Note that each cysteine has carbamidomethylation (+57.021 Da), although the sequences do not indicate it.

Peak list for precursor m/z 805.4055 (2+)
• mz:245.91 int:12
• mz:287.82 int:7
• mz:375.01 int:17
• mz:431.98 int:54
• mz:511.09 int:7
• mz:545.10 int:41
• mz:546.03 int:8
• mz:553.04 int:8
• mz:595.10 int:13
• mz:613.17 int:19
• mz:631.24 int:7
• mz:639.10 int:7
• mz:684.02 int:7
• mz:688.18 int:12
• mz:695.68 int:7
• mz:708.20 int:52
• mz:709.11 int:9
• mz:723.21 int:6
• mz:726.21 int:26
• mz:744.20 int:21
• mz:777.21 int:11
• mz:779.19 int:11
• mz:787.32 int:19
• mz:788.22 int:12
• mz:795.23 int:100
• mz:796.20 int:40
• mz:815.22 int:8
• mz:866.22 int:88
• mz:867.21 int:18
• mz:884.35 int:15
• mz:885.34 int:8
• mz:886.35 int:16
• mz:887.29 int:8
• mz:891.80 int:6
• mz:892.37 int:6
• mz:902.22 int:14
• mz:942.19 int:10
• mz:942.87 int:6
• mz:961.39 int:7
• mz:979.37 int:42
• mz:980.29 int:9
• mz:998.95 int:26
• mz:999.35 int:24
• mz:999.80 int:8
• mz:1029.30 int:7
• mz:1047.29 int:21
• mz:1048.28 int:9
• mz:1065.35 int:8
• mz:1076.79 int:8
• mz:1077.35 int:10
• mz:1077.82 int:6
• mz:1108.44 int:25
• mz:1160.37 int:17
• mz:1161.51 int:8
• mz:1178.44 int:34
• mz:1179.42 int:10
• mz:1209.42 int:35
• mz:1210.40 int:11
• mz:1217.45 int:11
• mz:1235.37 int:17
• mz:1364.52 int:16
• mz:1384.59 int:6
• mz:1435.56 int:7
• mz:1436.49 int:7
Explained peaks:
245.91,y2 +AR
375.01,y3 +E
431.98,y4 +G
545.10,y5 +L
708.20,y6 +Y
795.23,y7 +S
866.22,y8 +A
979.37,y9 +L
1108.44,y10 +E
1209.42,y11 +T
287.82,b3 +SEA
631.24,b6 +LTE
744.20,b7 +L
815.22,b8 +A
902.22,b9 +S
1065.35,b10 +Y
1178.44,b11 +L
1235.37,b12 +G
1364.52,b13 +E
1435.56,b14 +A
777.21,y7-H2O
961.39,y9-H2O
688.18,y13-H2O^2
613.17,b6-H2O
726.21,b7-H2O
884.35,b9-H2O
1047.29,b10-H2O
1160.37,b11-H2O
1217.45,b12-H2O
546.03,y5+i
709.11,y6+i
867.21,y8+i
885.34,b9-H2O+i
980.29,y9+i
1048.28,b10-H2O+i
1161.51,b11-H2O+i
1179.42,b11+i
1210.40,y11+i
1436.49,b14+i
Proposed peptides:
- SEALTELASYLGEAR | 0.99
Modifications: none
Molecular formula: C69H112N18O26
Calculated monoisotopic mass: 1608.7995 Da
Error: -1.9 ppm
Explained intensity: 75%
Backbone bonds with an ion: 12 of 14
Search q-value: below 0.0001
Precursor neutral mass: 1608.796 Da

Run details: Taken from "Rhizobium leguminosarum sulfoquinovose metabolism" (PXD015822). The biological source of the sample is Rhizobium cf. leguminosarum. Recorded for this sample: material: whole cell lysate; treatment: sulfoquinovose. Digest: trypsin. Setup: LTQ Orbitrap Elite, CID. MS2 resolution: low (0.5 m/z tolerance).